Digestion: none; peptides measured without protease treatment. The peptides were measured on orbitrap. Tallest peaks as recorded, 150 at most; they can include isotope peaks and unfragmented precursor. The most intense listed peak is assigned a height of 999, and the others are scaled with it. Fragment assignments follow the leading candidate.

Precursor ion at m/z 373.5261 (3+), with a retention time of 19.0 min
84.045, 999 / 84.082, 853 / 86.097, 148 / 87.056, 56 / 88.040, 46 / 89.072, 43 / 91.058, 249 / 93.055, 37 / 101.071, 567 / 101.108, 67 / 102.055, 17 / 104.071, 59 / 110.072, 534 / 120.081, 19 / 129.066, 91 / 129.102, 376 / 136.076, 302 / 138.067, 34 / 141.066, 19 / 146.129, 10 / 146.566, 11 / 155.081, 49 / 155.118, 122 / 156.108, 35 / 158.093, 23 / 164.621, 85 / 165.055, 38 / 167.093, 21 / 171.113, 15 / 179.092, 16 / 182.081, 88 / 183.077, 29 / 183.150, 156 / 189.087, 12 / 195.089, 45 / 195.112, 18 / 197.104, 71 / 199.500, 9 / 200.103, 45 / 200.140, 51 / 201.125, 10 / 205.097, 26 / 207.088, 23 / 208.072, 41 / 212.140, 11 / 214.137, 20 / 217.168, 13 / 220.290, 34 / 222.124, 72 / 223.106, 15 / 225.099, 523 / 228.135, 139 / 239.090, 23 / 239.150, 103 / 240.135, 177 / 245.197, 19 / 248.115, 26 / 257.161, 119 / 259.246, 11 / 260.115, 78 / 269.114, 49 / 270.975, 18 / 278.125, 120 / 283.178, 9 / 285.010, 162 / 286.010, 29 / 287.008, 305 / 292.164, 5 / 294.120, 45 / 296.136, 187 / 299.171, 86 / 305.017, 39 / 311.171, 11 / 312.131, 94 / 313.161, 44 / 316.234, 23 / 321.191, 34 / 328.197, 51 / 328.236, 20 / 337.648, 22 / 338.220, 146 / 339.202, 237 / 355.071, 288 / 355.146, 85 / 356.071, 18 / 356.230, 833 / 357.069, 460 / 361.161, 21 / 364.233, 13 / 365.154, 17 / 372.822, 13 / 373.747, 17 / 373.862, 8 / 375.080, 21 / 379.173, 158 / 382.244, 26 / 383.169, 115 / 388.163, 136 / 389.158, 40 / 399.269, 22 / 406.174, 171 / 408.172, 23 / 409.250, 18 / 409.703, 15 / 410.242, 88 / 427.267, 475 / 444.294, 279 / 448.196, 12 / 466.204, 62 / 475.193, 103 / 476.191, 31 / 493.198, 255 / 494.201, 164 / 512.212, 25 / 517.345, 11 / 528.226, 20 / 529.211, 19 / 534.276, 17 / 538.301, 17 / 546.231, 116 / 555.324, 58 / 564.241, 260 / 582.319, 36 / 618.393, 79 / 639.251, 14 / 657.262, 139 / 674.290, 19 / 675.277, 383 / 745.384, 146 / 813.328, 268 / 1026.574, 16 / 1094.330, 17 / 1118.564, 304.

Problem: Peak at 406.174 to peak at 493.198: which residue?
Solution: The peaks are 87.024 apart, matching serine (S) with residue mass 87.032.

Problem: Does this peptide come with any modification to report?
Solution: Modifications to report: none.

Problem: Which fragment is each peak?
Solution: 84.05 Imm-Q-NH3, 84.08 Imm-K-NH3, 356.23 b3, 101.07 Imm-Q, 110.07 Imm-H, 427.27 b4, 675.28 y6-NH3, 1118.56 precursor, 136.08 Imm-Y, 564.24 y5, 493.20 y4, 339.20 b3-NH3, 296.14 int ASH, 240.14 b2-NH3, 406.17 y3, 494.20 y4 M+1, 338.22 b3-H2O, 388.16 y3-H2O, 278.13 int ASH-H2O, 257.16 b2, 546.23 y5-H2O, 383.17 int ASHS, 475.19 y4-H2O, 239.15 b2-H2O, 312.13 int SHS, 182.08 y1, 410.24 b4-NH3, 299.17 int QVA, 101.11 a1, 555.32 b5, 269.11 y2, 294.12 int SHS-H2O, 337.65 y6-H2O++, 399.27 a4, 214.14 b4++, 328.24 a3, 674.29 y6-H2O, 409.25 b4-H2O, 538.30 b5-NH3

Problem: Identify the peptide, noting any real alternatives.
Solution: KQVAQASHSY, probability 99%